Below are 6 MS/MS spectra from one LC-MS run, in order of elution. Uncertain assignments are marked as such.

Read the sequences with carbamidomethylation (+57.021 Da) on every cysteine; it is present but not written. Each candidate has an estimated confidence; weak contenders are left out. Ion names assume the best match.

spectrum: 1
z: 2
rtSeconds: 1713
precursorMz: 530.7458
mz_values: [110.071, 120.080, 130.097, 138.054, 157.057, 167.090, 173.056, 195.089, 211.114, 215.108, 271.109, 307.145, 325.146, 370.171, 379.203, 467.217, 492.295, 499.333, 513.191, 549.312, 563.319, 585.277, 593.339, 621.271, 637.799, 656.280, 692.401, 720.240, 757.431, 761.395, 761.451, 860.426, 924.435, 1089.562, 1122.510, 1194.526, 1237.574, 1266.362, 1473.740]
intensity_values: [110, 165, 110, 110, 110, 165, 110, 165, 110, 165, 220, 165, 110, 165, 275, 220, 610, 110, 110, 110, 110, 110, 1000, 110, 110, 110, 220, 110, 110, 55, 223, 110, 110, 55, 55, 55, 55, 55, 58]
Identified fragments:
y3 +FGR	379.203
y4 +L	492.295
y5 +T	593.339
y6 +V	692.401
b3-H3PO4	271.109
b4-H3PO4	370.171
imm. F	120.080
Possible identities: {"S(+79.97)NSVTLFGR": "60%", "SNS(+79.97)VTLFGR": "40%"}
Positional isomers that this scan does not fully resolve.

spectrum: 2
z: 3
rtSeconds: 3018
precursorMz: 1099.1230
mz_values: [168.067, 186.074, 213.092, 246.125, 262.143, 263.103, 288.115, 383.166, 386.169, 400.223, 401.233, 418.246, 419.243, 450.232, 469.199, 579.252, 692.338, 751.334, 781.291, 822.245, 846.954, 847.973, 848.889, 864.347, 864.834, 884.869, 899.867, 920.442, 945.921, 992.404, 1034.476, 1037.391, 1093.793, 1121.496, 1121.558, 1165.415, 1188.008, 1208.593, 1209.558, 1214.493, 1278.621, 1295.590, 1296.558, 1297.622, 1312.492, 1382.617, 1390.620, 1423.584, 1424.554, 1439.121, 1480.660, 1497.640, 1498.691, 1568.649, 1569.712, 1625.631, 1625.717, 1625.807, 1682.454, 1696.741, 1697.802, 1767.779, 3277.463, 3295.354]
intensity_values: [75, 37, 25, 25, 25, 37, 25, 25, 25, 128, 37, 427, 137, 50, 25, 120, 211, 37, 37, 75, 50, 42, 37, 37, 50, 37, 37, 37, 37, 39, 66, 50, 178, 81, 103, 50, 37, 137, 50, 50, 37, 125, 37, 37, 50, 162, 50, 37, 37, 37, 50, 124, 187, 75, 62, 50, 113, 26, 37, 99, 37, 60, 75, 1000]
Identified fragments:
y2 +DK	262.143
y5 +EST	579.252
y6 +L	692.338
y8 +DI	920.442
y12	1295.590
y13 +S	1382.617
y14 +D	1497.640
y16 +GA	1625.717
y17 +A	1696.741
y17++	848.889
y18 +A	1767.779
b10	1165.415
b11 +F	1312.492
b16++	864.347
b17++ +A	899.867
b27++	1423.584
y23-NH3++	1121.496
b11-H3PO4	1214.493
int DTA	288.115
Possible identities: {"S(+79.97)M(+15.99)QSTKYDGAFDTAAGADSSSSNDILESTDK": "40%", "SM(+15.99)QSTKY(+79.97)DGAFDTAAGADSSSSNDILESTDK": "20%", "SM(+15.99)QST(+79.97)KYDGAFDTAAGADSSSSNDILESTDK": "15%", "SM(+15.99)QS(+79.97)TKYDGAFDTAAGADSSSSNDILESTDK": "15%"}
Positional isomers that this scan does not fully resolve.

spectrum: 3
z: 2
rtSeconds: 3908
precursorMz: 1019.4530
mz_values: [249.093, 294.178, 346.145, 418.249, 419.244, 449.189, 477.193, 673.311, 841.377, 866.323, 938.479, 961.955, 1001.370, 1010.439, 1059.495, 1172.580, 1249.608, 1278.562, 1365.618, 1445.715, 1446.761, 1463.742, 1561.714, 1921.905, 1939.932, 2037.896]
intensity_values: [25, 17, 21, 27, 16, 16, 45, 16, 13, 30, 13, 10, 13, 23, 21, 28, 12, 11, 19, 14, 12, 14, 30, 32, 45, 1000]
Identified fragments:
y2 +FK	294.178
y8	866.323
y12	1278.562
y13 +S	1365.618
y15 +PV	1561.714
b2 +(-17.03)-QH	249.093
b3 +P	346.145
b4 +M	477.193
b6 +PV	673.311
b10	1059.495
b11 +I	1172.580
y15-H3PO4	1463.742
precursor-H2O++	1010.439
precursor	2037.896
Possible identities: {"(-17.03)-QHPMPVSVEAIGSSSSS(+79.97)FK": "20%", "(-17.03)-QHPMPVSVEAIGSSS(+79.97)SSFK": "20%", "(-17.03)-QHPMPVSVEAIGSS(+79.97)SSSFK": "15%", "(-17.03)-QHPMPVSVEAIGSSSS(+79.97)SFK": "15%"}
Positional isomers that this scan does not fully resolve.

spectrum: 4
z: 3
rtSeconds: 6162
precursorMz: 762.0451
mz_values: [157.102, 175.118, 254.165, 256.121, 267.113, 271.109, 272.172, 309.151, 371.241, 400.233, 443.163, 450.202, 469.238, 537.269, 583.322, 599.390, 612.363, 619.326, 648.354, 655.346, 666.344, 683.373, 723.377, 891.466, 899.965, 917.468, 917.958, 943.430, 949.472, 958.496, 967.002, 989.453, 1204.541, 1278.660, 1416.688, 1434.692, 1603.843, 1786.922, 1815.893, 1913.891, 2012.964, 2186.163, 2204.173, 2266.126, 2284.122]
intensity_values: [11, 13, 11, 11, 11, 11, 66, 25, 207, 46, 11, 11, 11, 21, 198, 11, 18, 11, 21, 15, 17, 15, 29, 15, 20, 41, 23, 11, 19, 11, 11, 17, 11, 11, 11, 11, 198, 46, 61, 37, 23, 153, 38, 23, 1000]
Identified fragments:
y1 +R	175.118
y2 +P	272.172
y3 +V	371.241
y5 +PD	583.322
y8 +PQT(+79.97)	989.453
b4	400.233
b7 +PGT	655.346
b14++	648.354
b19	1913.891
b20 +V	2012.964
y4-NH3	469.238
y8-H3PO4	891.466
y18-H3PO4	1786.922
b6-NH3	537.269
b14-NH3	1278.660
b17-H3PO4	1603.843
b19-H3PO4	1815.893
precursor	2284.122
Possible identities: {"VGSRPGTPGGVSSRPQT(+79.97)PDVPR": "90%"}
Chemical formula: C92H155N32O34P

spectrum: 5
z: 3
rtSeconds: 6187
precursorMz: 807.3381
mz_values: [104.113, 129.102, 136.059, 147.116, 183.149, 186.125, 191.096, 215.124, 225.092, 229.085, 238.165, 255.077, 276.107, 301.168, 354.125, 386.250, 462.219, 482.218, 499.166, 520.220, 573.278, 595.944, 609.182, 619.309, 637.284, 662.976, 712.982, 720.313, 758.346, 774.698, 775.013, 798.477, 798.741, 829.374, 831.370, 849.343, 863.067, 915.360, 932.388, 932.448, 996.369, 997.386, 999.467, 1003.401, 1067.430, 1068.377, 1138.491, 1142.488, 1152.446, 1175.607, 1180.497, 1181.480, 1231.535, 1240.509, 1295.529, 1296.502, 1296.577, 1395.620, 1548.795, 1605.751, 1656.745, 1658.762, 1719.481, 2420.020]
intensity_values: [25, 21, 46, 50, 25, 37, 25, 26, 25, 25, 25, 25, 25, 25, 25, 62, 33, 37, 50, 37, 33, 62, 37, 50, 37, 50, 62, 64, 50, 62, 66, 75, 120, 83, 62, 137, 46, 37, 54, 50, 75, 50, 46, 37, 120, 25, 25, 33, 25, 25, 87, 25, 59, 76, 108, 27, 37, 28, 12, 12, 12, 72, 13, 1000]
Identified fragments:
y4	462.219
y6 +EE	720.313
y7 +E	849.343
y8 +M(+15.99)	996.369
y9 +A	1067.430
y10 +L	1180.497
y11 +D	1295.529
b3 +TRK	386.250
b10	1240.509
b15++	915.360
y1-H2O	129.102
y8-CH4SO	932.388
y11-CH4SO	1231.535
Possible identities: {"TRKPS(+79.97)M(+15.99)DNVDLAM(+15.99)EEEEGEK": "80%", "T(+79.97)RKPSM(+15.99)DNVDLAM(+15.99)EEEEGEK": "10%"}
Positional isomers that this scan does not fully resolve.

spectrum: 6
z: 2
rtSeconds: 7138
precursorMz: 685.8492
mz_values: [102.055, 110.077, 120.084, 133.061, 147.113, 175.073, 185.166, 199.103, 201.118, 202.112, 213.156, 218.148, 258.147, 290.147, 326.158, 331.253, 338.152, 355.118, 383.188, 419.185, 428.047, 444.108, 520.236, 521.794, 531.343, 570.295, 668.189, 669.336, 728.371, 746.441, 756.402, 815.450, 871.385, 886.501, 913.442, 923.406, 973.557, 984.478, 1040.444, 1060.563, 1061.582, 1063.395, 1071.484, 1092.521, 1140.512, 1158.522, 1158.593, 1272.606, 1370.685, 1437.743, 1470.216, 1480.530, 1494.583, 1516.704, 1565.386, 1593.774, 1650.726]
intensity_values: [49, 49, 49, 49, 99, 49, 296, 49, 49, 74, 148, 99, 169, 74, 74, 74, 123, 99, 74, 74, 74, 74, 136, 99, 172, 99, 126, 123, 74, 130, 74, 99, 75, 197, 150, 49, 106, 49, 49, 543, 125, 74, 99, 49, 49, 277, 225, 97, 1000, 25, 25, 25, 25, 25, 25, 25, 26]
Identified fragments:
y1 +K	147.113
y2 +A	218.148
y5 +SIL	531.343
y7 +SQ	746.441
y8 +S(+79.97)	913.442
y9 +A	984.478
y10 +S	1071.484
y11 +S	1158.522
b2 +IV	213.156
b10	1040.444
y2-NH3	201.118
y8-H3PO4	815.450
y9-H3PO4	886.501
y11-H3PO4	1060.563
y11-H2O	1140.512
a2	185.166
precursor	1370.685
Possible identities: {"IVSSAS(+79.97)SQSILAK": "95%"}
Chemical formula: C55H100N15O23P

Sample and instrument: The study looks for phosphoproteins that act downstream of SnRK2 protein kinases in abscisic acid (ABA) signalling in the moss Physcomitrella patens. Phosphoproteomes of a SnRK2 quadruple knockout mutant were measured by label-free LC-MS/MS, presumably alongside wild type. Phosphopeptide analysis by LC-MS/MS on a TripleTOF 5600; identification with Mascot and label-free quantification with Skyline. The sample: organism: Physcomitrella patens. The proteins had been digested by trypsin. The instrument was TripleTOF 5600.